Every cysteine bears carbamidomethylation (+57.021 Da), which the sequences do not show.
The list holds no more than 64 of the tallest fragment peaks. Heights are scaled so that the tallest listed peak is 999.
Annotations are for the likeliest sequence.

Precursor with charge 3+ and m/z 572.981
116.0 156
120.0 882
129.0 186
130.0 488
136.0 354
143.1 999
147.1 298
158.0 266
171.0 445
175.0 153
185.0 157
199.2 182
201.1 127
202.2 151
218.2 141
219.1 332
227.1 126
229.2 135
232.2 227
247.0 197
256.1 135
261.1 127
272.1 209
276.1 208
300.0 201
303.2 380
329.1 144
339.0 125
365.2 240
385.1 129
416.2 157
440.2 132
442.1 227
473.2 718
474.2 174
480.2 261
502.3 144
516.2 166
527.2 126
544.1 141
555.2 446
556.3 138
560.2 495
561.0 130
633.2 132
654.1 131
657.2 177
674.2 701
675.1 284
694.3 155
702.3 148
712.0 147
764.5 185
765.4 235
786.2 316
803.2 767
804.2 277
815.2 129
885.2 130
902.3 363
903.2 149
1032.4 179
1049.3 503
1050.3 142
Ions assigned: 175.0 (y1 +R); 232.2 (y2 +G); 303.2 (y3 +A); 416.2 (y4 +L); 473.2 (y5 +G); 560.2 (y6 +S); 674.2 (y7 +N); 803.2 (y8 +E); 902.3 (y9 +V); 1049.3 (y10 +F); 171.0 (b2 +GL); 300.0 (b3 +E); 442.1 (b5 +AA); 555.2 (b6 +L); 815.2 (b8 +IF); 158.0 (y1-NH3); 657.2 (y7-NH3); 143.1 (a2); 272.1 (a3); 120.0 (F immonium); 474.2 (y5 13C); 556.3 (b6 13C); 561.0 (y6 13C); 675.1 (y7 13C); 804.2 (y8 13C); 903.2 (y9 13C); 1050.3 (y10 13C)
Best match: GLEAALIFVENSGLAGR
Est. probability: 99%
Mods: none; Intensity explained: 59%; Bond coverage: 14 of 16; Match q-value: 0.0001; Order taken from the database: G1-L2

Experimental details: The study covers Drosophila melanogaster and Homo sapiens. Recorded for this sample: strain: S2. Peptides were generated by digestion with trypsin. Analysis was carried out on Orbitrap Fusion. Fragment masses are of low resolution, good to about 0.5 m/z.